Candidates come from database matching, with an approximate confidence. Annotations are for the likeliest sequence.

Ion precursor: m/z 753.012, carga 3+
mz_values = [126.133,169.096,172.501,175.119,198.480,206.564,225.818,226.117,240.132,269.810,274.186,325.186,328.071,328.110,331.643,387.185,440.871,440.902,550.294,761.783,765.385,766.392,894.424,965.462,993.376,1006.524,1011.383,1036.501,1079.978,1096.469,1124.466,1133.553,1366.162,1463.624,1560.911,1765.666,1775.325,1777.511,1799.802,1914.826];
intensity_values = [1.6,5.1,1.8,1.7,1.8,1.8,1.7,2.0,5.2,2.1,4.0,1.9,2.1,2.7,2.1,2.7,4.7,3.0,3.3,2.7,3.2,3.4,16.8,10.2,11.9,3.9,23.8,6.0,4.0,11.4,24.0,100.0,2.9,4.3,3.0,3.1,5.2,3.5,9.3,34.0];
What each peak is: y1 +R at 175.119, y2 +V at 274.186, y4 +FE at 550.294, y6 +SQ at 765.385, y7 +E at 894.424, y8 +A at 965.462, y9 +A at 1036.501, y10 +P at 1133.553, y16 at 1799.802, y17 +D at 1914.826, b10 at 1011.383, b11 +I at 1124.466, b3-H2O at 226.117, b4-H2O at 325.186, b10-H2O at 993.376, a11 at 1096.469, int. PA at 169.096, int. PAA at 240.132
Likeliest peptide: VGSVDAEEDSIPAAESQFEVR + a sodium ion in place of a proton (+21.982 Da) (site open)
Confidence in the match: 0.90

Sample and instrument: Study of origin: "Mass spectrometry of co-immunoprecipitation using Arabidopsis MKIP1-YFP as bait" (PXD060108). This one is from Arabidopsis thaliana. The protease used was trypsin. For these measurements the instrument was Q Exactive. These are deconvoluted peaks, so an ion of higher charge, the precursor included, can appear at its 1+ m/z.